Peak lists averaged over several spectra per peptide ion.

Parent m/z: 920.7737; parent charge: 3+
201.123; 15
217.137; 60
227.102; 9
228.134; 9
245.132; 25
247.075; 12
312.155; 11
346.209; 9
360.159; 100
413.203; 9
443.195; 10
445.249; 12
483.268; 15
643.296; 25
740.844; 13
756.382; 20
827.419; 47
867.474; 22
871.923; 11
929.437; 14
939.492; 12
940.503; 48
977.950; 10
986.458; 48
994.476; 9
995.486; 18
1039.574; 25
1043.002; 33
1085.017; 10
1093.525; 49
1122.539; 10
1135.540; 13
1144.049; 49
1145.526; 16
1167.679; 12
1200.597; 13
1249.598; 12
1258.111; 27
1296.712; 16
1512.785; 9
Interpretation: LMDLTTLN[+0.9840]DDDTDEKVIALC[+57.0215]HQAK
Assignment confidence: 99%
Chemical formula: C115H190N30O44S2
Intensity explained: 56%
Backbone bonds with an ion: 13 of 23
Organism: Escherichia coli
Order taken from the database: L1-M2, L4-N8, T12-D13, E14-K15, Q22-K24
Explained peaks:
201.123 → y2-NH3
217.137 → a2
245.132 → b2
247.075 → int. MD
346.209 → y3
360.159 → b3
483.268 → y4
643.296 → y5
756.382 → y6
827.419 → y7
871.923 → y15^2
929.437 → y16^2
940.503 → y8
977.950 → y17-H2O^2
1039.574 → y9
1085.017 → y19-H2O^2
1135.540 → y20-H2O^2
1249.598 → y22-H2O^2
1296.712 → y11
1512.785 → y13

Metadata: Sampled organism(s): Escherichia coli. MS2 fragmentation method: HCD.